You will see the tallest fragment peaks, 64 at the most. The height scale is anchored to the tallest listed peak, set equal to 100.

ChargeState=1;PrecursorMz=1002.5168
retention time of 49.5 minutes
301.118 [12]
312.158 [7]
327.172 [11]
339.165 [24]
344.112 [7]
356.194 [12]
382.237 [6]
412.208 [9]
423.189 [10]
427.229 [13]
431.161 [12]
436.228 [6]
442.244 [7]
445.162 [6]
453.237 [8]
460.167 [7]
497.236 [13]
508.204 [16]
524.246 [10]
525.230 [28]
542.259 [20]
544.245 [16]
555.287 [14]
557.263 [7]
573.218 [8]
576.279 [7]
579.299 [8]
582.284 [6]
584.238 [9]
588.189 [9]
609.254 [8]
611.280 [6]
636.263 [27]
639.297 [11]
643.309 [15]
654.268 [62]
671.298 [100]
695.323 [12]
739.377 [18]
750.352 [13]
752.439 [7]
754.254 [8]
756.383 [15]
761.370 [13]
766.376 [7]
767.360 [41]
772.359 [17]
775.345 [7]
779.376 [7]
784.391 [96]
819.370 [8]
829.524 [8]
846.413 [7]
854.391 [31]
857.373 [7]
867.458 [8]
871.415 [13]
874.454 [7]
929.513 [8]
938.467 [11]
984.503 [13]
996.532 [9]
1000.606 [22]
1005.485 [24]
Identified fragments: internal NAD 301.118, b_3 356.194, b_4 427.229, b_5-H2O 524.246, b_5-NH3 525.230, b_5 542.259, y_5 576.279, a_6 643.309, b_6-NH3 654.268, b_6 671.298, a_7 756.383, y_7 761.370, b_7-H2O 766.376, b_7-NH3 767.360, b_7 784.391, b_8-NH3 854.391, b_8 871.415, y_8 874.454, precursor-H2O 984.503
Suggested sequence: QLNADEISL [near certain, 99%]
Modified residues: none; Chemical formula: C42H71N11O17; Bonds covered: 8 of 8; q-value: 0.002; Source protein: Eukaryotic translation initiation factor 4 gamma 2 (EIF4G2, P78344); Residues: 466-474

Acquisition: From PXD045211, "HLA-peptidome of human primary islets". Sample from Homo sapiens. The study asks how interferon-alpha changes the HLA class I peptide repertoire presented by pancreatic beta cells, relevant to type 1 diabetes. This dataset holds the validation arm: HLA-I-bound peptides eluted from untreated primary human islet preparations from two non-diabetic donors, each injected twice. The analysis was done without digesting the sample with a protease. Instrument of acquisition: timsTOF SCP.